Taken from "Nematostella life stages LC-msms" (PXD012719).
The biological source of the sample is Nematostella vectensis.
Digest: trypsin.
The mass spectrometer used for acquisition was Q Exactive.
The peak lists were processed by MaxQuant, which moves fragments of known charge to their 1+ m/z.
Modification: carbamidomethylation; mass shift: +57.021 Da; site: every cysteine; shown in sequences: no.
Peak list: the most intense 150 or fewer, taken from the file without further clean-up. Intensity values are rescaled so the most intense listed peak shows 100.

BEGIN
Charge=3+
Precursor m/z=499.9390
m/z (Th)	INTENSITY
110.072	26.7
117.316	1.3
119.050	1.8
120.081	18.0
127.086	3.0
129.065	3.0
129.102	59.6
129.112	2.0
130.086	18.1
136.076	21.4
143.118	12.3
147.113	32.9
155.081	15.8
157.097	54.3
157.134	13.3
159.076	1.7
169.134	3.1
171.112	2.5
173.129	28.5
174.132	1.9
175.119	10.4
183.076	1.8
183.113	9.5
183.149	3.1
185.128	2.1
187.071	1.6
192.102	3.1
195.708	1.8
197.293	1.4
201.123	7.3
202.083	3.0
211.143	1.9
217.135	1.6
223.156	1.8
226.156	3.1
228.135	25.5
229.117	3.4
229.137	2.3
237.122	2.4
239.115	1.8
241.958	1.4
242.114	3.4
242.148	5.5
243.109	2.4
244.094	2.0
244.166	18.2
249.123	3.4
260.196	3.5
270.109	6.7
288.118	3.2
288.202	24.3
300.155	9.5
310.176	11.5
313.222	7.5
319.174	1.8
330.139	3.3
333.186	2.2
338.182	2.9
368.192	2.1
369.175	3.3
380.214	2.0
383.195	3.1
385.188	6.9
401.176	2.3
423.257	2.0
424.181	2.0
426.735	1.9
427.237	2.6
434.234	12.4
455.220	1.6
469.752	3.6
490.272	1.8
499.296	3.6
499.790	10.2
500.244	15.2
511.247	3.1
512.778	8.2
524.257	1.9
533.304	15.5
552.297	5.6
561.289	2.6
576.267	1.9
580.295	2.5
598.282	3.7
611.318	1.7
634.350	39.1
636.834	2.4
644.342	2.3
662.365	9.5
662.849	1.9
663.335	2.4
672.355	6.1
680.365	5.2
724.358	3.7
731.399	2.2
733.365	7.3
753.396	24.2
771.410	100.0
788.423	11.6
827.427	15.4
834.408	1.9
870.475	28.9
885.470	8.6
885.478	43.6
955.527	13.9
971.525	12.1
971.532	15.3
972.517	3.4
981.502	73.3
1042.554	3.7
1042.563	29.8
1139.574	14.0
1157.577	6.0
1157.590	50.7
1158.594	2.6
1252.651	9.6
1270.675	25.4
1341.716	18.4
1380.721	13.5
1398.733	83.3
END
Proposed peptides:
#1 VGALDATVHTVTASR (near certain, 99%)
Elemental formula: C63H108N20O22
Theoretical neutral mass: 1496.7947 Da
Mass error: +0.3 ppm
Bond coverage: 13 of 14
Source protein: protein disulfide-isomerase (NEMVEDRAFT_v1g117546, A7SGL1)
Residues: 201-215
Protein's organism: Nematostella vectensis
Matched peaks: 110.072 = imm H, 129.065 = internal GA, 129.102 = a2+, 129.112 = imm R, 157.097 = b2+, 157.134 = internal AL-CO, 159.076 = internal AS, 173.129 = internal TV-CO, 174.132 = internal TV-CO 13C, 175.119 = y1+, 183.113 = internal TV-H2O, 185.128 = internal AL, 187.071 = internal DA, 201.123 = internal TV, 228.135 = b3+, 229.117 = internal LD, 229.137 = b3+ 13C, 239.115 = internal HT, 242.148 = internal GAL, 270.109 = internal DAT-H2O, 288.118 = internal DAT, 300.155 = internal ALD, 333.186 = y3+, 338.182 = internal TVH, 426.735 = y8-H2O++, 434.234 = y4+, 512.778 = y10-H2O++, 533.304 = y5+, 634.350 = y6+, 662.849 = y13-NH3++, 753.396 = y7-H2O+, 771.410 = y7+, 870.475 = y8+, 971.525 = y9+, 1042.563 = y10+, 1139.574 = y11-H2O+, 1157.590 = y11+, 1158.594 = y11+ 13C, 1270.675 = y12+, 1341.716 = y13+, 1380.721 = y14-H2O+, 1398.733 = y14+